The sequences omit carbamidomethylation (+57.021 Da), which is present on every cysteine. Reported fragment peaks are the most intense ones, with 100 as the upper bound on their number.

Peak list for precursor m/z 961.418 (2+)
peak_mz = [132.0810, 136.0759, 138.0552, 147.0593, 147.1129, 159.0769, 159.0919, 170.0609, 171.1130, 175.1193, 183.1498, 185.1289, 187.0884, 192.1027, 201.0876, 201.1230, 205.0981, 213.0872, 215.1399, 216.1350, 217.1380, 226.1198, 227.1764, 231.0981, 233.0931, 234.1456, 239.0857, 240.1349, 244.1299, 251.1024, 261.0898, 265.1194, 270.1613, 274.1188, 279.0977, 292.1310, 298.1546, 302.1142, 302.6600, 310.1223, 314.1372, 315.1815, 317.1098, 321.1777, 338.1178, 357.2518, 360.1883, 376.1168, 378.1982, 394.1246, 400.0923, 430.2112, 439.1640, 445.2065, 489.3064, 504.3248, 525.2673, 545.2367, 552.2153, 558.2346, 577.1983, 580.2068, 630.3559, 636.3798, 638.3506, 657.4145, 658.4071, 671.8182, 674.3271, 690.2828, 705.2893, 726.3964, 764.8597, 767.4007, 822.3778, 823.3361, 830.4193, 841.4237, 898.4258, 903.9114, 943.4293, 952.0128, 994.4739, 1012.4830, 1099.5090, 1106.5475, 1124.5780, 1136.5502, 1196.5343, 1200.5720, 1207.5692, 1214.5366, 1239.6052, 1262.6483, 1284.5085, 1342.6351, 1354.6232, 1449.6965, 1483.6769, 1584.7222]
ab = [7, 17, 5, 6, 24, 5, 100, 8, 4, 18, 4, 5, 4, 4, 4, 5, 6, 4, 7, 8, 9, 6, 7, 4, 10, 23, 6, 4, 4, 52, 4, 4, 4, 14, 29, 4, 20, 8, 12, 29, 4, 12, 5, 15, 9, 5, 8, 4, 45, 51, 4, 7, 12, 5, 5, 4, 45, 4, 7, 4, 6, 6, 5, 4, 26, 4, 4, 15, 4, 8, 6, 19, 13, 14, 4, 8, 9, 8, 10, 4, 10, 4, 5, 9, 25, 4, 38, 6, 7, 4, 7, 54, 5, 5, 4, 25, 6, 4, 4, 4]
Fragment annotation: imm. Y = 136.0759 | y1+ = 147.1129 | imm. W = 159.0919 | internal FG = 205.0981 | y2-H2O+ = 216.1350 | y2+ = 234.1456 | internal KD = 244.1299 | a2+ = 251.1024 | b2-H2O+ = 261.0898 | internal DW-CO = 274.1188 | b2+ = 279.0977 | internal FGS = 292.1310 | internal DW = 302.1142 | internal WK = 315.1815 | internal DSN = 317.1098 | y3+ = 321.1777 | y4-H2O+ = 360.1883 | b3-H2O+ = 376.1168 | y4+ = 378.1982 | b3+ = 394.1246 | internal DWK = 430.2112 | internal KDSN = 445.2065 | y5+ = 525.2673 | internal DWKD = 545.2367 | b4+ = 580.2068 | y6+ = 638.3506 | y12++ = 671.8182 | b5-H2O+ = 690.2828 | y13++ = 764.8597 | y7+ = 767.4007 | y14++ = 822.3778 | b6+ = 823.3361 | y8+ = 898.4258 | y15++ = 903.9114 | y9-H2O+ = 994.4739 | y9+ = 1012.4830 | y10+ = 1099.5090 | y11-H2O+ = 1196.5343 | y11+ = 1214.5366 | y12+ = 1342.6351
Call: DYDWKDSNMELFGSSK [near certain, 99%]
Molecular formula: C84H120N20O30S | Matched intensity: 63% | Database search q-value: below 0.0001 | Source protein: Actin modulator protein (EmuJ_000882500, A0A068Y8T5) | Organism: Echinococcus multilocularis | Neutral mass: 1920.821 Da

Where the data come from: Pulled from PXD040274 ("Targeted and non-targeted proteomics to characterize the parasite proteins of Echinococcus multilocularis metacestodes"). Sample species: Echinococcus multilocularis. Conditions of this sample: material: metacestode vesicle tissue; method: nanoLC C18, Q Exactive, data-dependent label-free. The digest was prepared with trypsin. Frag. method: HCD.